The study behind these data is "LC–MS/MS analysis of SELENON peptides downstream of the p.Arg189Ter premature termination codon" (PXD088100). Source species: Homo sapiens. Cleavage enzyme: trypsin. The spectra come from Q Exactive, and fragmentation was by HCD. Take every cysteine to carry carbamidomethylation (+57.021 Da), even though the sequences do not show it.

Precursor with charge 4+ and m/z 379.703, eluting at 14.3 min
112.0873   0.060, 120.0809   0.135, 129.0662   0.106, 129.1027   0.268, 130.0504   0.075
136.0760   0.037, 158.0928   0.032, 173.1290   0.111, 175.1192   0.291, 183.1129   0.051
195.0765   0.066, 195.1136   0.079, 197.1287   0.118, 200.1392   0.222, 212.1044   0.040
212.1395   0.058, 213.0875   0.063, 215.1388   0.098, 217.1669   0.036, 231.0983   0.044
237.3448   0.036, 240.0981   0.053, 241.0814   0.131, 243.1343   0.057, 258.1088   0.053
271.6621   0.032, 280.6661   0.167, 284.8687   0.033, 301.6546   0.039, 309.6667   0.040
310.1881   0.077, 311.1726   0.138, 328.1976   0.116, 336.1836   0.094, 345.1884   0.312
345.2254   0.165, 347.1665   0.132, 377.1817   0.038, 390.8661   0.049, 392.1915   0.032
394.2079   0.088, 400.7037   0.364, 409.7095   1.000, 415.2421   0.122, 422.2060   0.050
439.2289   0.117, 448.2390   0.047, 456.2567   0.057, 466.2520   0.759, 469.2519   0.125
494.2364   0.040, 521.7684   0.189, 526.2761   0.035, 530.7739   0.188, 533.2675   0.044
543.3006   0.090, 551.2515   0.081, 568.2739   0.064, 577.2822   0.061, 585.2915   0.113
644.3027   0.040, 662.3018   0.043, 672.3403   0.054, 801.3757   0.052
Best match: KAQQELEEQTRR (prob. 99%)
Modified residues: none
Formula: C61H106N22O23
Calculated mass: 1514.7801 Da
Share of listed intensity explained: 64%
Cleavages seen: 8 of 11
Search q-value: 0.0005
Protein's organism: Homo sapiens
Precursor neutral mass: 1514.783 Da
Residues the ladder does not order: K1-A2, Q9-R11
Assignments:
175.12,y1
280.67,y4(2+)
345.19,y5(2+)
409.71,y6(2+)
466.25,y7(2+)
311.17,y7(3+)
530.77,y8(2+)
200.14,b2
328.20,b3
456.26,b4
158.09,y1-17
415.24,y3-17
543.30,y4-17
271.66,y4-18(2+)
672.34,y5-17
336.18,y5-18(2+)
400.70,y6-18(2+)
521.77,y8-18(2+)
183.11,b2-17
310.19,b3-18
439.23,b4-17
568.27,b5-17
215.14,EL-28 internal
240.10,QE-18 internal
243.13,EL internal
258.11,QE internal
112.09,immonium R-17